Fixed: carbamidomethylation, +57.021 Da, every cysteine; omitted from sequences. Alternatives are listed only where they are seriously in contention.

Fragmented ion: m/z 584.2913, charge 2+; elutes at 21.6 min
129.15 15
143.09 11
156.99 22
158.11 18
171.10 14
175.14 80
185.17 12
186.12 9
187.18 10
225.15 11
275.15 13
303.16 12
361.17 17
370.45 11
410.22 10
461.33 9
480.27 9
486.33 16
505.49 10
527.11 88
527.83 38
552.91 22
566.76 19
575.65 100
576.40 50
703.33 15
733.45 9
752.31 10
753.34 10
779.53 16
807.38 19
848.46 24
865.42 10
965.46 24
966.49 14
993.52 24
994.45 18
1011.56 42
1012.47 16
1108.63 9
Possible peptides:
  RYGTLSEGER [0.90]
Modified residues: none
Chemical formula: C48H78N16O18
Mass error: +0.0 ppm
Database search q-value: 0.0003
Protein: ABC-type molybdenum transport system, ATPase component (MSMEG_1046, A0QRA5)
Order taken from the database: G3-E7, G8-E9
Annotated peaks: [(175.14, "y(1) +R"), (361.17, "y(3) +GE"), (848.46, "y(8)"), (1011.56, "y(9) +Y"), (807.38, "b(7)"), (993.52, "b(9) +GE"), (303.16, "b(2)-NH3"), (461.33, "b(4)-NH3"), (129.15, "a(1)"), (965.46, "a(9)"), (575.65, "p-H2O^2"), (1012.47, "y(9) M+1")]

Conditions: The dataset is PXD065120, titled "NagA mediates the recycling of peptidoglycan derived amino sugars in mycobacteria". The sample under study is from Mycolicibacterium smegmatis. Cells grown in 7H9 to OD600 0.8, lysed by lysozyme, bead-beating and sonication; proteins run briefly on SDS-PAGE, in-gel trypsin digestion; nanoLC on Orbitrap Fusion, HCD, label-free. Sample conditions: material: whole cells; medium: Middlebrook 7H9; time: mid-exponential phase (OD600 0.8); genotype: nagA deletion mutant. The proteins underwent trypsin digestion. Acquisition instrument: Orbitrap Fusion. Fragment m/z values are accurate only to about 0.5.